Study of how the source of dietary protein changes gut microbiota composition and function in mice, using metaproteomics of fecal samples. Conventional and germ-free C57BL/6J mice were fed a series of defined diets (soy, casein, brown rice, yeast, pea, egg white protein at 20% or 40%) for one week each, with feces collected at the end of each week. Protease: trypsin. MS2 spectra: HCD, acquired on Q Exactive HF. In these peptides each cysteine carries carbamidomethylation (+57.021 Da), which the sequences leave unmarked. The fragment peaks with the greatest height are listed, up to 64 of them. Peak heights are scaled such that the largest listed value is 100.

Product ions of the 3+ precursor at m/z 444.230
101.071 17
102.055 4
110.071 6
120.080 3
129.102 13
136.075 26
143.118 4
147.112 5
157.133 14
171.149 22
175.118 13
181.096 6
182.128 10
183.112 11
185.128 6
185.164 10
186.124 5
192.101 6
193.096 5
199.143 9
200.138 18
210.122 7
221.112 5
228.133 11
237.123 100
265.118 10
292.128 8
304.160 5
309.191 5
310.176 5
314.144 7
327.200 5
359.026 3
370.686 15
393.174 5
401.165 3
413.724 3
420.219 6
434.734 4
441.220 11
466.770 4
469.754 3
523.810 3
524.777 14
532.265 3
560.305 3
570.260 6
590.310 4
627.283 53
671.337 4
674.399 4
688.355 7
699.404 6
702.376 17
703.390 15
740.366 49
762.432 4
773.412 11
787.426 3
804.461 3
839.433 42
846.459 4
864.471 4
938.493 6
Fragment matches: 175.12 [y1+] | 304.16 [y2+] | 441.22 [y3+] | 221.11 [y3++] | 570.26 [y4+] | 627.28 [y5+] | 314.14 [y5++] | 740.37 [y6+] | 370.69 [y6++] | 839.43 [y7+] | 420.22 [y7++] | 938.49 [y8+] | 469.75 [y8++] | 265.12 [b2+] | 393.17 [b3+] | 524.78 [y9-H2O++] | 237.12 [a2+] | 171.15 [VV-CO internal] | 199.14 [VV internal] | 200.14 [QV-CO internal] | 228.13 [QV internal] | 292.13 [YQ internal] | 327.20 [QVV internal] | 101.07 [imm(Q)] | 102.06 [imm(E)] | 110.07 [imm(H)] | 136.08 [imm(Y)]
Proposed sequence: TYQVVLGEHER (confidence 0.99)
Formula: C58H91N17O19 | Calculated monoisotopic mass: 1329.6677 Da | Intensity explained: 68% | Stretches of unproven order: T1-Y2